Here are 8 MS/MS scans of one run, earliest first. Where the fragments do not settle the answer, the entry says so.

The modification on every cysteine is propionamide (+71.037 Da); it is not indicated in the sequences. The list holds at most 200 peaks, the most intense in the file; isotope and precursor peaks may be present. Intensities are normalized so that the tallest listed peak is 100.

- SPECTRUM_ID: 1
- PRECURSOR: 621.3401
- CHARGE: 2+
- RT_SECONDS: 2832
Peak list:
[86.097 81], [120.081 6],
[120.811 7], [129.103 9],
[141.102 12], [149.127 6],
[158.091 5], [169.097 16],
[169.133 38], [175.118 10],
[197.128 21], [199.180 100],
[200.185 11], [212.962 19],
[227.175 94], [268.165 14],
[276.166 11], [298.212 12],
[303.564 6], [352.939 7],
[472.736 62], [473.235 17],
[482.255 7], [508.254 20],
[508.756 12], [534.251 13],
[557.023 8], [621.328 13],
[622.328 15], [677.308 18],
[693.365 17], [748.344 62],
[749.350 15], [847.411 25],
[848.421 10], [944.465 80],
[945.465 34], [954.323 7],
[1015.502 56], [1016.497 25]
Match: LIAPVAE[+14.0157]EETR
Confidence: 85%
Protein match: L-lactate dehydrogenase B chain (LDHB, Q5E9B1)
Location: 8-18
Annotated peaks: 86.097 L/I immonium, 141.102 internal AP-CO, 158.091 y1-NH3, 169.097 internal AP, 169.133 internal PV-CO, 175.118 y1, 197.128 internal PV, 199.180 a2, 200.185 a2 iso1, 227.175 b2, 268.165 internal APV, 276.166 y2, 298.212 b3, 472.736 y8 2+, 473.235 y8 2+ iso1, 508.254 y9 2+, 508.756 y9 2+ iso1, 534.251 y4, 677.308 y5, 748.344 y6, 749.350 y6 iso1, 847.411 y7, 848.421 y7 iso1, 944.465 y8, 945.465 y8 iso1, 1015.502 y9

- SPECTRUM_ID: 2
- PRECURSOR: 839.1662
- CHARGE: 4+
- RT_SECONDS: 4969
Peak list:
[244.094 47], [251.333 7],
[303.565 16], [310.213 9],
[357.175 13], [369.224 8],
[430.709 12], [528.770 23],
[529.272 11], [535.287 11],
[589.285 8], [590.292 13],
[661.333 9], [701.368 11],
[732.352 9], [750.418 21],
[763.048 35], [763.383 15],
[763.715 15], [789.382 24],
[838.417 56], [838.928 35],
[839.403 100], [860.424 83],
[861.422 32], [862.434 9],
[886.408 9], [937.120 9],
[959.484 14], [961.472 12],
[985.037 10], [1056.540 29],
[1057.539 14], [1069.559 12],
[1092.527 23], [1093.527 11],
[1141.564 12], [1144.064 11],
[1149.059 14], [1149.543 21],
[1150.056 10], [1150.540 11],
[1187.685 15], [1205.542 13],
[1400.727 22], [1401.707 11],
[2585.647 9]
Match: DQLSEDEKFLFVDKN[+0.9840]FINNPVAQADWAAK
Confidence: 40%
Next best: DQLSEDEKFLFVDKNFIN[+0.9840]NPVAQADWAAK - 30%; DQLSEDEKFLFVDKNFINNPVAQADWAAK picked at isotope +1 - 15%
Either deamidation, or the instrument picked a heavier isotope.
Protein match: Myosin-11 (MYH11, A0A3Q1LWN6)
Location: 5-33
Annotated peaks (top candidate): 244.094 b2, 357.175 b3, 430.709 y8 2+, 528.770 y10 2+, 529.272 y10 2+ iso1, 590.292 y5, 661.333 y6, 789.382 y7, 860.424 y8, 861.422 y8 iso1, 959.484 y9, 1056.540 y10, 1057.539 y10 iso1, 1092.527 b18 2+, 1149.543 b19 2+, 1205.542 b10

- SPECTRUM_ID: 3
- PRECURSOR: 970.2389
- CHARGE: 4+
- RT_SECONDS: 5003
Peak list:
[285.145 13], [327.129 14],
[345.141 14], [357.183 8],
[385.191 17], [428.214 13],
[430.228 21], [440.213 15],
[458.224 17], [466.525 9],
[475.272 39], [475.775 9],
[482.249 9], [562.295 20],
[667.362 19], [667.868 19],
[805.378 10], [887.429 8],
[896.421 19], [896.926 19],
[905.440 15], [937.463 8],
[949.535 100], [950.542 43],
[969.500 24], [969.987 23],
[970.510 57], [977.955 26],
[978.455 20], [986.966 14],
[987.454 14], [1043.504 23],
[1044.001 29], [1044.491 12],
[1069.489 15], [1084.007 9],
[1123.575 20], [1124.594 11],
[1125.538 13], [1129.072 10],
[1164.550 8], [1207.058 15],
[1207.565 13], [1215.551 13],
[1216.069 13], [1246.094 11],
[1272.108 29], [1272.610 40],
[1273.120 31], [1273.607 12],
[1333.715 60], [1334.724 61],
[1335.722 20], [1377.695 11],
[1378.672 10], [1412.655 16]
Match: SEAGLPAEVHIQDHGDGTHTITYIPLCPGAYTVTIK picked at isotope +2
Confidence: 60%
Annotated peaks: 327.129 b4-H2O, 345.141 b4, 385.191 internal PLC, 430.228 a5, 440.213 b5-H2O, 458.224 b5, 475.272 y9 2+, 475.775 y9 2+ iso1, 562.295 y10 2+, 667.362 y12 2+, 667.868 y12 2+ iso1, 949.535 y9, 950.542 y9 iso1, 1123.575 y10, 1125.538 b22-NH3 2+, 1207.058 b23-NH3 2+, 1207.565 b23-NH3 2+ iso1, 1215.551 b23 2+, 1272.108 b24 2+, 1272.610 b24 2+ iso1, 1273.120 b24 2+ iso2, 1333.715 y12, 1334.724 y12 iso1, 1335.722 y12 iso2, 1377.695 y25-H2O 2+

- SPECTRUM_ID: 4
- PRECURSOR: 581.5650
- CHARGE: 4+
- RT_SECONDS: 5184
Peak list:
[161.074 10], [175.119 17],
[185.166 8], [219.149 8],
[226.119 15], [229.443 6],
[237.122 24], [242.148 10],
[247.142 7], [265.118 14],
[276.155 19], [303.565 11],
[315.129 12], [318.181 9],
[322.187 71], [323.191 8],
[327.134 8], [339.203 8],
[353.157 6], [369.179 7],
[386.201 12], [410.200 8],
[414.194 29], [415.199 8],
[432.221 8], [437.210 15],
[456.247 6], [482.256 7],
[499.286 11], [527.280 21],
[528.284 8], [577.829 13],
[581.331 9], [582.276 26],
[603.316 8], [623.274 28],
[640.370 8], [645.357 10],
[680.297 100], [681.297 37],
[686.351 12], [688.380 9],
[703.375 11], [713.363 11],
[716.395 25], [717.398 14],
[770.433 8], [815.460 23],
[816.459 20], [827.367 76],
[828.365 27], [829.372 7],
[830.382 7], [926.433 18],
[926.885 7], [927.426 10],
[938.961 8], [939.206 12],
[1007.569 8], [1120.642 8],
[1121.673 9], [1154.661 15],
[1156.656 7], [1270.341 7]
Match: AGADVIITYYTPQLLQWLKE picked at isotope +1
Confidence: 90%
Protein match: Delta-aminolevulinic acid dehydratase (ALAD, Q58DK5)
Location: 310-329
Annotated peaks: 276.155 y2, 315.129 b4, 386.201 a5, 414.194 b5, 415.199 b5 iso1, 499.286 a6, 527.280 b6, 528.284 b6 iso1, 577.829 y9 2+, 640.370 b7, 686.351 y5-NH3, 703.375 y5, 1154.661 y9

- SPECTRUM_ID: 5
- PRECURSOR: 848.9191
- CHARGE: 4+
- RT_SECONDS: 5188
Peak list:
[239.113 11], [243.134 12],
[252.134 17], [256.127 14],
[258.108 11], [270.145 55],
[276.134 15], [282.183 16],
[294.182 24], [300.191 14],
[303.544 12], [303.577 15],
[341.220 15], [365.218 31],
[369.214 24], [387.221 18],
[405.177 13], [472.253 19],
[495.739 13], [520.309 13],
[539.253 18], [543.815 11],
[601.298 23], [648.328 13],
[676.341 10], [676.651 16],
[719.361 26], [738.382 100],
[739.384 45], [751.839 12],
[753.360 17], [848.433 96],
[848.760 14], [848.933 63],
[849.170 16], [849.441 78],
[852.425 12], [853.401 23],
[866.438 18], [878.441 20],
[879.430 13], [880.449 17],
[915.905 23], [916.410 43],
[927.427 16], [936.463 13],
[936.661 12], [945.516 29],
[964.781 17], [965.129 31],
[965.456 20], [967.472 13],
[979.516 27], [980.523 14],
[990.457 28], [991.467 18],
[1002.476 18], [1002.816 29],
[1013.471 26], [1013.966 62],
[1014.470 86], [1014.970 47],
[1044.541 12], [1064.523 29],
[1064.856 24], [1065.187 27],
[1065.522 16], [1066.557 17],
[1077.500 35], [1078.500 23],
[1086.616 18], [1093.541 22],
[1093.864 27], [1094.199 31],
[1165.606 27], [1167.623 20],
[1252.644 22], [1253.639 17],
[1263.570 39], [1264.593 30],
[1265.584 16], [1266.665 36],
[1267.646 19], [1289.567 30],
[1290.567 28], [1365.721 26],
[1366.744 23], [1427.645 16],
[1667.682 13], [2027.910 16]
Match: LSSVLLNSHTDVVPVFQEYWSHDPFEAFK picked at isotope +1
Confidence: 55%
Next best: LSSVLLNSHTDVVPVFQ[+0.9840]EYWSHDPFEAFK - 25%
Either deamidation, or the instrument picked a heavier isotope.
Annotated peaks (top candidate): 239.113 internal HT, 258.108 internal QE, 270.145 b3-H2O, 276.134 internal FQ, 294.182 y2, 300.191 internal SVL, 341.220 internal LLN, 365.218 y3, 369.214 b4-H2O, 387.221 b4, 405.177 internal FQE, 472.253 internal PVFQ, 495.739 y8 2+, 539.253 y9 2+, 601.298 internal PVFQE, 738.382 y6, 739.384 y6 iso1, 853.401 y7, 915.905 y14 2+, 916.410 y14 2+ iso1, 964.781 y24 3+, 990.457 y8, 991.467 y8 iso1, 1002.476 y25 3+, 1002.816 y25 3+ iso1, 1013.966 y16 2+, 1014.470 y16 2+ iso1, 1014.970 y16 2+ iso2, 1064.523 y27 3+, 1064.856 y27 3+ iso1, 1065.187 y27 3+ iso2, 1065.522 y27 3+ iso3, 1077.500 y9, 1078.500 y9 iso1, 1093.541 y28 3+, 1167.623 b11, 1263.570 y10, 1266.665 b12, 1365.721 b13

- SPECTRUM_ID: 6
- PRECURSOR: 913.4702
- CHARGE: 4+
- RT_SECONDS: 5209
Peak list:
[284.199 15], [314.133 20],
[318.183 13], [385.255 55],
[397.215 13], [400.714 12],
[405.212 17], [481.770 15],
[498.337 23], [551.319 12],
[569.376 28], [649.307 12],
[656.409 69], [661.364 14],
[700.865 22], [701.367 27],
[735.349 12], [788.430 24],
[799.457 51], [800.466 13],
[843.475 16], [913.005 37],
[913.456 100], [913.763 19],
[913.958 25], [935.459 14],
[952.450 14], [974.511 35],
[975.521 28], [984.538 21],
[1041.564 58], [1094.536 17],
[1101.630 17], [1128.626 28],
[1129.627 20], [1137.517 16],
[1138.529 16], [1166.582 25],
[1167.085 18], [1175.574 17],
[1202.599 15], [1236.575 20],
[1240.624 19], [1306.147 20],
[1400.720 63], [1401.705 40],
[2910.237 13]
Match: LGFYGLDESDLDKVFHLPTTTFIGGQE[+14.0157]SALPLR
Confidence: 40%
Annotated peaks: 318.183 b3, 385.255 y3, 498.337 y4, 569.376 y5, 656.409 y6, 799.457 y7, 800.466 y7 iso1, 984.538 y9, 1041.564 y10, 1166.582 b21-H2O 2+, 1167.085 b21-H2O 2+ iso1, 1175.574 b21 2+, 1240.624 b22-NH3 2+

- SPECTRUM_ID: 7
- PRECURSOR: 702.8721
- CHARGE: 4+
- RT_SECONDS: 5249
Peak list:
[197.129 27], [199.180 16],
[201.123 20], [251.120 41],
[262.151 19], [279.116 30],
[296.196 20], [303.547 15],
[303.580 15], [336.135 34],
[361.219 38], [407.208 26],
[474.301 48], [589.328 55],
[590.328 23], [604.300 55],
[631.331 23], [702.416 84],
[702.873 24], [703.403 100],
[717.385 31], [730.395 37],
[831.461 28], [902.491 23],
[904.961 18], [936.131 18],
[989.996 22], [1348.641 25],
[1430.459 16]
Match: MFGVPVVVAVNAFKTDTEAELDLVSR picked at isotope +1
Confidence: 99%
Protein match: C-1-tetrahydrofolate synthase, cytoplasmic (MTHFD1, A4FUD0)
Location: 747-772
Annotated peaks: 197.129 internal VP, 251.120 a2, 262.151 y2, 279.116 b2, 296.196 internal VPV, 336.135 b3, 361.219 y3, 474.301 y4, 589.328 y5, 590.328 y5 iso1, 631.331 b6, 730.395 b7, 831.461 y7, 902.491 y8, 904.961 y16 2+, 989.996 y18 2+, 1348.641 y12

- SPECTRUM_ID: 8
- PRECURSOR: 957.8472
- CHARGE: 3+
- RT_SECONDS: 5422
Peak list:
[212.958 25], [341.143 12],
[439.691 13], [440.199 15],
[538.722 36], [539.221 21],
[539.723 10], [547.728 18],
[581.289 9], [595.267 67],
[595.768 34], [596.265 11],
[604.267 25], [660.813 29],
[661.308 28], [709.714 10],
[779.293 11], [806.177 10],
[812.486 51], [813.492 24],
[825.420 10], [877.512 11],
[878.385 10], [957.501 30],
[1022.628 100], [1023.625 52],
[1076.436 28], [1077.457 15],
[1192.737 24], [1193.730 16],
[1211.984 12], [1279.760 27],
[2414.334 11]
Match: GSDFDCELRLLIHQ[+0.9840]SLAGGIIGVKGAK picked at isotope +2
Confidence: 25%
Next best: GSDFDCELRLLIHQSLAGGIIGVKGAK picked at isotope +3 - 15%
Either deamidation, or the instrument picked a heavier isotope.
Annotated peaks (top candidate): 538.722 b9-H2O 2+, 539.221 b9-H2O 2+ iso1, 539.723 b9-H2O 2+ iso2, 547.728 b9 2+, 595.267 b10-H2O 2+, 595.768 b10-H2O 2+ iso1, 596.265 b10-H2O 2+ iso2, 604.267 b10 2+, 660.813 b11 2+, 1076.436 b9-H2O

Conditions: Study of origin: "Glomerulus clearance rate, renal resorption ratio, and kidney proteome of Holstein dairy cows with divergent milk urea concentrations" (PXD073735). This sample is of Bos taurus origin. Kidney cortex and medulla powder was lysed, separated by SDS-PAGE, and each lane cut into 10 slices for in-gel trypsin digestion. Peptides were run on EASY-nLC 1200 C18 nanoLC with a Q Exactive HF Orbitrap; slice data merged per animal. Recorded for this sample: strain: German Holstein; material: kidney cortex and medulla; medium: total mixed ration, 15% crude protein. Protease for the digest: trypsin. Which instrument? Q Exactive HF.